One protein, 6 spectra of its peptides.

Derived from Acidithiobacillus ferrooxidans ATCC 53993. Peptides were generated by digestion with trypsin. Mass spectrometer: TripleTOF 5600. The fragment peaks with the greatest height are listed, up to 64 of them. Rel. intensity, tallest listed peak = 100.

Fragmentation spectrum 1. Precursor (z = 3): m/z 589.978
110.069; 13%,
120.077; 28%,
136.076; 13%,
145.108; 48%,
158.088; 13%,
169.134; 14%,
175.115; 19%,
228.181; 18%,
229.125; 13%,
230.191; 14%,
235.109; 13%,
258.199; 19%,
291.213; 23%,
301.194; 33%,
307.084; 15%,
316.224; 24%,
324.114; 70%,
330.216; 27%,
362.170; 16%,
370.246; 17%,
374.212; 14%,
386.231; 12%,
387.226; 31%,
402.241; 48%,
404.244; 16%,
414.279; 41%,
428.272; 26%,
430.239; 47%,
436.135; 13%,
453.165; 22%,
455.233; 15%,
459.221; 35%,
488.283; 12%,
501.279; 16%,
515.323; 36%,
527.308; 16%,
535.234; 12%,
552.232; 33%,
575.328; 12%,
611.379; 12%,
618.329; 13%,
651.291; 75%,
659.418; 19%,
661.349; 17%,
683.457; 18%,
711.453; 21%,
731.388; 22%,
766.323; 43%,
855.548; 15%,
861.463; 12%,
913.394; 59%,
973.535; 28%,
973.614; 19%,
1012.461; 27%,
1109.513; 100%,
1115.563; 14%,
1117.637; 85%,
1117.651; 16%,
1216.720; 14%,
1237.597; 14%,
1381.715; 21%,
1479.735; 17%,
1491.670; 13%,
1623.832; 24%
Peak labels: 324.114 [y_2], 453.165 [y_3], 552.232 [y_4], 651.291 [y_5], 766.323 [y_6], 913.394 [y_7], 1012.461 [y_8], 1109.513 [y_9], 1381.715 [y_10], 330.216 [b_3(2+)], 855.548 [b_5], 1117.651 [b_7], 1216.720 [b_8], 307.084 [y_2-NH3], 436.135 [y_3-NH3], 362.170 [int. VFD], 459.221 [int. PVFD], 145.108 [intact tag]
Candidate: [+144.1021]-LEK[+144.1021]PVFDVVEC[+45.9877]R 0.99

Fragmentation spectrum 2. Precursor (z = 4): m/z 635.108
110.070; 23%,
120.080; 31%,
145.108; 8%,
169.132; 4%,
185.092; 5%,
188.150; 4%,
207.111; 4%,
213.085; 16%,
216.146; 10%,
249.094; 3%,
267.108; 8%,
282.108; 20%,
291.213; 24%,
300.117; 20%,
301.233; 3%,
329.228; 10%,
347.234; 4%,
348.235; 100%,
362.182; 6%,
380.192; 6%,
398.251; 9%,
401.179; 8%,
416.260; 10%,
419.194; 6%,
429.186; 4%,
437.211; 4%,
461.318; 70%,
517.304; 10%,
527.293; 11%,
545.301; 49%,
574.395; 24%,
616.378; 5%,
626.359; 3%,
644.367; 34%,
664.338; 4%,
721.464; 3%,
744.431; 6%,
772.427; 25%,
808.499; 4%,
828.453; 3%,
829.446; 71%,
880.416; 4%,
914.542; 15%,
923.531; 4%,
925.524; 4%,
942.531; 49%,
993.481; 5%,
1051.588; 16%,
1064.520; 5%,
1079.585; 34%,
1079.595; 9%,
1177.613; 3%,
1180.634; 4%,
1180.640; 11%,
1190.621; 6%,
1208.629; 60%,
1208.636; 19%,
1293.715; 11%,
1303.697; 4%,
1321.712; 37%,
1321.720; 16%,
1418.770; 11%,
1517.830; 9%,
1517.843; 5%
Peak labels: 291.213 [y_1], 348.235 [y_2], 461.318 [y_3], 574.395 [y_4], 721.464 [y_5], 808.499 [y_6], 923.531 [y_7], 216.146 [b_1], 329.228 [b_2], 416.260 [b_3], 545.301 [b_4], 644.367 [b_5], 772.427 [b_6], 829.446 [b_7], 942.531 [b_8], 1079.595 [b_9], 1208.636 [b_10], 1321.720 [b_11], 1418.770 [b_12], 1517.843 [b_13], 398.251 [b_3-H2O], 527.293 [b_4-H2O], 626.359 [b_5-H2O], 925.524 [b_8-NH3], 1190.621 [b_10-H2O], 1303.697 [b_11-H2O], 188.150 [a_1], 301.233 [a_2], 517.304 [a_4], 616.378 [a_5], 744.431 [a_6], 914.542 [a_8], 1180.640 [a_10], 1293.715 [a_11], 185.092 [int. PD-CO], 213.085 [int. PD], 267.108 [int. HE], 282.108 [int. PDS-H2O], 300.117 [int. PDS], 362.182 [int. LHE-H2O], 380.192 [int. LHE], 437.211 [int. GLHE], 110.070 [immonium H], 120.080 [immonium F], 145.108 [intact tag]
Candidate: [+144.1021]-ALSEVQGLHEIPVPDSFLLGK[+144.1021] 0.99

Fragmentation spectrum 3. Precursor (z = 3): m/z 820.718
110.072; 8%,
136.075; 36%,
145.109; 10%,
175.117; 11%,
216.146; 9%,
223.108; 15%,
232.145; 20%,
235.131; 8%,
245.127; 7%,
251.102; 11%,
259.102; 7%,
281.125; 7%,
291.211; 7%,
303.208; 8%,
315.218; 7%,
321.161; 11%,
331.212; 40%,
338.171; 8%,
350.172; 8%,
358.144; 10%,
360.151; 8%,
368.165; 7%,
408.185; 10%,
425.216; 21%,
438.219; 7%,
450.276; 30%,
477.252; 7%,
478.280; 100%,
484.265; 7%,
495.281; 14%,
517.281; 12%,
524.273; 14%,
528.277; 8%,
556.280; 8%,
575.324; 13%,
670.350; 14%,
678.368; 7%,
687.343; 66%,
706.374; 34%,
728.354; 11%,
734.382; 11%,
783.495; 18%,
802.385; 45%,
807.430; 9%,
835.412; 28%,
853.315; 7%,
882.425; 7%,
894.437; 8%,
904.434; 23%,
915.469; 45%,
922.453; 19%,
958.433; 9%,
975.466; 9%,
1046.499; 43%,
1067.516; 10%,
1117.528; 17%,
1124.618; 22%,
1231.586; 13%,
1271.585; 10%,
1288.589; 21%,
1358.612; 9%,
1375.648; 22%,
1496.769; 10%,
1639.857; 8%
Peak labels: 175.117 [y_1], 425.216 [y_3], 524.273 [y_4], 687.343 [y_5], 802.385 [y_6], 915.469 [y_7], 1046.499 [y_8], 1117.528 [y_9], 1231.586 [y_10], 1288.589 [y_11], 1375.648 [y_12], 232.145 [b_1], 331.212 [b_2], 478.280 [b_3], 575.324 [b_4], 706.374 [b_5], 835.412 [b_6], 922.453 [b_7], 321.161 [y_2-NH3], 408.185 [y_3-NH3], 1271.585 [y_11-NH3], 1358.612 [y_12-NH3], 904.434 [b_7-H2O], 1067.516 [b_8-H2O], 450.276 [a_3], 223.108 [int. SY-CO], 245.127 [int. FP], 251.102 [int. SY], 259.102 [int. SGN], 350.172 [int. YVS], 358.144 [int. PME], 136.075 [immonium Y], 145.109 [intact tag]
Candidate: [+144.1021]-SVFPMESYSGNAMLDYVSYR 0.99

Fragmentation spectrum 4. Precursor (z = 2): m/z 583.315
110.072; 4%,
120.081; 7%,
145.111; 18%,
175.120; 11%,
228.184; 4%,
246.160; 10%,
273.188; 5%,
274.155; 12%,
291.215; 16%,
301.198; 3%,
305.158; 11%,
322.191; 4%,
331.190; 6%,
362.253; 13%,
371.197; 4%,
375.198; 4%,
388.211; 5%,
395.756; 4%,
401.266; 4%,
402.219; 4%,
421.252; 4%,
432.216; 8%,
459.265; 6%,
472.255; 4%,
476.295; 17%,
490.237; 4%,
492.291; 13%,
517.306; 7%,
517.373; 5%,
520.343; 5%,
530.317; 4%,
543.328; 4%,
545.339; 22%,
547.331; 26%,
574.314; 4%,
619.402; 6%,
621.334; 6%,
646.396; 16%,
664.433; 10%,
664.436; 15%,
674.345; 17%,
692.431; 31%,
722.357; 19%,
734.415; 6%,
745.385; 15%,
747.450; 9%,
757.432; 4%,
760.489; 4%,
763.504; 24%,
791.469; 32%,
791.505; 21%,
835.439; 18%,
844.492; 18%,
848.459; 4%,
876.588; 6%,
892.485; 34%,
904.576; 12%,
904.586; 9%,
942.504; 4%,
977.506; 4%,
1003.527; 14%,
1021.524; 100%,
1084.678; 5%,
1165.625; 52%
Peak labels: 175.120 [y_1], 322.191 [y_2], 421.252 [y_3], 492.291 [y_4], 621.334 [y_5], 734.415 [y_6], 892.485 [y_8], 274.155 [b_1], 375.198 [b_2], 432.216 [b_3], 674.345 [b_5], 745.385 [b_6], 305.158 [y_2-NH3], 246.160 [a_1], 574.314 [precursor-H2O(2+)], 1165.625 [precursor], 120.081 [immonium F]
Candidate: [+144.1021]-ETGLEAVFR 0.99

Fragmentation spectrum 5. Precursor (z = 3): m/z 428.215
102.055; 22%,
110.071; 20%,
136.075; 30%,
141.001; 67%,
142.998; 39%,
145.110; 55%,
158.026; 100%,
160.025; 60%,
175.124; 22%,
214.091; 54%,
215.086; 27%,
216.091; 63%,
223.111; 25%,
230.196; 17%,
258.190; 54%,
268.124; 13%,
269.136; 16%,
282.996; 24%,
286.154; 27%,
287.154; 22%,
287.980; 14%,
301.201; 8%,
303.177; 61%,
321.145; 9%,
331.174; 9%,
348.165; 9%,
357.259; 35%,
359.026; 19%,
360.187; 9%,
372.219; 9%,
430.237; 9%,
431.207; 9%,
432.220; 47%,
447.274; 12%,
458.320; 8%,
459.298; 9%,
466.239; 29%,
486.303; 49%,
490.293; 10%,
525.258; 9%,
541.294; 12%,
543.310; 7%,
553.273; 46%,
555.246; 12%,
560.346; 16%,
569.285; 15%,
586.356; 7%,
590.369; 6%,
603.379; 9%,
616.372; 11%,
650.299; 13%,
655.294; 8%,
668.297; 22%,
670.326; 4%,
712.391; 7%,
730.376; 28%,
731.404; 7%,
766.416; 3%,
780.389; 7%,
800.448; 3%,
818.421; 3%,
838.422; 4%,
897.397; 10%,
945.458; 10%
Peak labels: 303.177 [y_2], 466.239 [y_3], 553.273 [y_4], 668.297 [y_5], 258.190 [b_1], 357.259 [b_2], 486.303 [b_3], 730.376 [b_5], 286.154 [y_2-NH3], 230.196 [a_1], 102.055 [immonium E], 136.075 [immonium Y], 145.110 [intact tag]
Candidate: [+144.1021]-IVEEDSYQR 0.99

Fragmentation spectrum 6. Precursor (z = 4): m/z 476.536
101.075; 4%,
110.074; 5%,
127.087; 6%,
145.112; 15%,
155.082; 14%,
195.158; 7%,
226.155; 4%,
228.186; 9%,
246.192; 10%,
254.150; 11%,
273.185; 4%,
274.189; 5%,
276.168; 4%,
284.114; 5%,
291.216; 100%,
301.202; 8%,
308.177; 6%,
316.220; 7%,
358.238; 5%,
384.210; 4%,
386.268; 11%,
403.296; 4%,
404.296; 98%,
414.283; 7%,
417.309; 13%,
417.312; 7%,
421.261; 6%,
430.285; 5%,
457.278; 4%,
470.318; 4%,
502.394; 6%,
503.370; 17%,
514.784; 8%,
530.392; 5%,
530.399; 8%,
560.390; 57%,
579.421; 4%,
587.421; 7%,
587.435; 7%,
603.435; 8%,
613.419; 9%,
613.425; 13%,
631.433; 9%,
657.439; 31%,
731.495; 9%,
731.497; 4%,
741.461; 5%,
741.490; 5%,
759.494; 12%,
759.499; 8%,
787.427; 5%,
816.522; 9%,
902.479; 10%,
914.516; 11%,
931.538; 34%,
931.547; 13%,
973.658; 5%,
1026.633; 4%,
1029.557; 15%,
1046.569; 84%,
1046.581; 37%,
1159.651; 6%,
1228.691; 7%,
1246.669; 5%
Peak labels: 291.216 [y_1], 404.296 [y_2], 503.370 [y_3], 560.390 [y_4], 657.439 [y_5], 417.309 [b_1], 530.392 [b_2], 631.433 [b_3], 316.220 [b_3(2+)], 759.499 [b_4], 816.522 [b_5], 931.547 [b_6], 1046.569 [b_7], 1159.651 [b_8], 1246.669 [b_9], 274.189 [y_1-NH3], 613.425 [b_3-H2O], 741.490 [b_4-H2O], 914.516 [b_6-NH3], 457.278 [b_6-H2O(2+)], 1029.557 [b_7-NH3], 514.784 [b_7-H2O(2+)], 1228.691 [b_9-H2O], 502.394 [a_2], 603.435 [a_3], 127.087 [int. PG-CO], 155.082 [int. PG], 254.150 [int. PGV]
Candidate: [+144.1021]-K[+144.1021]LTQGDDLSPGVLK[+144.1021] 0.99

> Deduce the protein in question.
DNA-directed RNA polymerase subunit beta (rpoB, B5ELX2).

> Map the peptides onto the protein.
ETGLEAVFR (50-58), SVFPMESYSGNAMLDYVSYR (59-78), LEKPVFDVVECR (79-90), ALSEVQGLHEIPVPDSFLLGK (284-304), IVEEDSYQR (975-983), KLTQGDDLSPGVLK (1057-1070).

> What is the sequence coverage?
Covered residues: 85/1362 (6%).